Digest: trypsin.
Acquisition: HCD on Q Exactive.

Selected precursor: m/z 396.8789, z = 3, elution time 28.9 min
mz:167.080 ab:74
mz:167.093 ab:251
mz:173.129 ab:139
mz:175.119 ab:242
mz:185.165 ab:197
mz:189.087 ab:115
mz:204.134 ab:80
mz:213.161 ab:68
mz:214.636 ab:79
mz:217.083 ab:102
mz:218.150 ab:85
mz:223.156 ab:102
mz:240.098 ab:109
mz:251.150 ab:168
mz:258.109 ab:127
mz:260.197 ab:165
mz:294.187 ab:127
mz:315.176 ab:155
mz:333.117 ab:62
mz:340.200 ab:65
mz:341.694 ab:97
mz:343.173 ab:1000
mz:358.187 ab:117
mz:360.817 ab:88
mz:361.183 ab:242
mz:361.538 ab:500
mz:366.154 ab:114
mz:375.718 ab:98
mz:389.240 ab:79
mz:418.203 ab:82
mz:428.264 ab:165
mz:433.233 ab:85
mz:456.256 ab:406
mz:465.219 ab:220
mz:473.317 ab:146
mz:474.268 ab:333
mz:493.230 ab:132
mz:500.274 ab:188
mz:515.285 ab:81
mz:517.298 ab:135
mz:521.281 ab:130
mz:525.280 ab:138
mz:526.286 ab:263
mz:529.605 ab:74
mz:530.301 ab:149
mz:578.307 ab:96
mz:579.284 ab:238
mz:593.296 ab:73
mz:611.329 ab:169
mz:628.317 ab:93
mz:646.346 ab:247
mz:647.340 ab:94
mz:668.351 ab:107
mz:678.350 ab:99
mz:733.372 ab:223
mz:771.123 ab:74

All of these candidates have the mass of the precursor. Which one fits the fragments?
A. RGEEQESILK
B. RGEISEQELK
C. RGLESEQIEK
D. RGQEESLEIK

B, peptide RGEISEQELK. b and y ions that find a matching peak: 3 for A, 8 for B, 5 for C and 3 for D.

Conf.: 0.99
Annotated peaks: 260.197 y2+ | 389.240 y3+ | 517.298 y4+ | 646.346 y5+ | 733.372 y6+ | 343.173 b3+ | 456.256 b4+ | 465.219 b8++ | 500.274 y4-NH3+ | 358.187 y6-H2O++ | 525.280 b5-H2O+ | 315.176 a3+ | 428.264 a4+